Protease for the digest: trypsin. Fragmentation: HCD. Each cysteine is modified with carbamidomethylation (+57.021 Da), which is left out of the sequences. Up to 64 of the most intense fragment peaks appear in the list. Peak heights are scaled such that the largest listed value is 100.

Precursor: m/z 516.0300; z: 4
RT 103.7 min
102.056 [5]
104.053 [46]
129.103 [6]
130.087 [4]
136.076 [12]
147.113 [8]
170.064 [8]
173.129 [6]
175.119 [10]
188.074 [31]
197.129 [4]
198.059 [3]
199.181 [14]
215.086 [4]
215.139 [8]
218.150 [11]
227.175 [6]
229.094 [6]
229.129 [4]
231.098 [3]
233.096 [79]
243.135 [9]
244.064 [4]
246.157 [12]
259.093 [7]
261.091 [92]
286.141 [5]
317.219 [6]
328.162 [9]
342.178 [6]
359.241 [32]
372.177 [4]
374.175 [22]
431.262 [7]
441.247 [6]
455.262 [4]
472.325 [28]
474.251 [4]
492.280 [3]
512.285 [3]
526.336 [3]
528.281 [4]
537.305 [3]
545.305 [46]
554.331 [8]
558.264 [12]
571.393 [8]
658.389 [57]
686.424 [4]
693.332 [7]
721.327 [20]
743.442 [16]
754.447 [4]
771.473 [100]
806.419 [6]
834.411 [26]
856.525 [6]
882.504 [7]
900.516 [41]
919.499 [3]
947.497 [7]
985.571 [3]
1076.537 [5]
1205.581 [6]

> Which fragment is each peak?
102.056 is Imm-E | 136.076 is Imm-Y | 175.119 is y1 | 229.129 is y2-NH3 | 246.157 is y2 | 286.141 is internal-IGD | 359.241 is y3 | 372.177 is internal-IEE | 472.325 is y4 | 474.251 is b8²⁺ | 558.264 is b5 | 571.393 is y5 | 686.424 is y6 | 693.332 is a6 | 721.327 is b6 | 743.442 is y7 | 806.419 is a7 | 834.411 is b7 | 856.525 is y8 | 919.499 is a8 | 947.497 is b8 | 985.571 is y9 | 1076.537 is b9 | 1205.581 is b10

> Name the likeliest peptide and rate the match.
{"RQESGYLIEEIGDVLLAR": 0.99}

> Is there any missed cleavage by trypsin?
Missed cleavage count: 1; located after R1.

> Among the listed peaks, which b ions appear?
b5, b6, b7, b8, b9 and b10.

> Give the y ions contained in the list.
y1, y2, y3, y4, y5, y6, y7, y8 and y9.